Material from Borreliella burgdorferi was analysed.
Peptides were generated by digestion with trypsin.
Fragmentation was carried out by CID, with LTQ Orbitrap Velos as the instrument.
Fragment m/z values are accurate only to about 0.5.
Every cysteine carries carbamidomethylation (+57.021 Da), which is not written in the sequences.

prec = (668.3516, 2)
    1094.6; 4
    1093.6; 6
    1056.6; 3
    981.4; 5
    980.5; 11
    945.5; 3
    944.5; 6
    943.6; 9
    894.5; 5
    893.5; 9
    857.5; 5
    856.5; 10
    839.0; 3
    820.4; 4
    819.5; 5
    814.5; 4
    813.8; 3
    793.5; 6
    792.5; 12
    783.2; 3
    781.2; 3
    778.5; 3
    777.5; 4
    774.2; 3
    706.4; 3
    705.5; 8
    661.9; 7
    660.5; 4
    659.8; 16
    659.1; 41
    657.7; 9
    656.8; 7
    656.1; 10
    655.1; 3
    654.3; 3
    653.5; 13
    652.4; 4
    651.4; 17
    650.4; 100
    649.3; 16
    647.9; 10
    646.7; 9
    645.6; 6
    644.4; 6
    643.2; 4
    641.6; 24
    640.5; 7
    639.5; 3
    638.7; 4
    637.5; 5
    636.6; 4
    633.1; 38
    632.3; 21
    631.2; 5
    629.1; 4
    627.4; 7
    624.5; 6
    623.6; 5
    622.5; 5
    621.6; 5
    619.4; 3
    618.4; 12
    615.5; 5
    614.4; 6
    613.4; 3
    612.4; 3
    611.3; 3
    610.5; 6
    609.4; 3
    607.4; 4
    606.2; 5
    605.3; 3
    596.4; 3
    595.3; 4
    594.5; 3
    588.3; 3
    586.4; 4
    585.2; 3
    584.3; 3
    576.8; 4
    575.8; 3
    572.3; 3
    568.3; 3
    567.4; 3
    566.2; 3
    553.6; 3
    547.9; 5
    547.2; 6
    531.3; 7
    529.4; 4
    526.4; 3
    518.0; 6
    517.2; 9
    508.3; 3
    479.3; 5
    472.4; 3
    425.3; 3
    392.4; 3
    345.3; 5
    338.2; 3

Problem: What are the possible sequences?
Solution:
  EILSTSSSWGLR (99%)

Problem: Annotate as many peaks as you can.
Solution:
338.2	b_3-H2O
345.3	y_3
425.3	b_4-H2O
526.4	b_5-H2O
531.3	y_4
613.4	b_6-H2O
618.4	y_5
619.4	y_5 M+1
659.1	parent-H2O^2+
705.5	y_6
706.4	y_6 M+1
792.5	y_7
793.5	y_7 M+1
893.5	y_8
894.5	y_8 M+1
980.5	y_9
981.4	y_9 M+1
1093.6	y_10
1094.6	y_10 M+1

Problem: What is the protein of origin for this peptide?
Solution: SIMPL domain-containing protein (BB_K13, O50817), residues 47 to 58.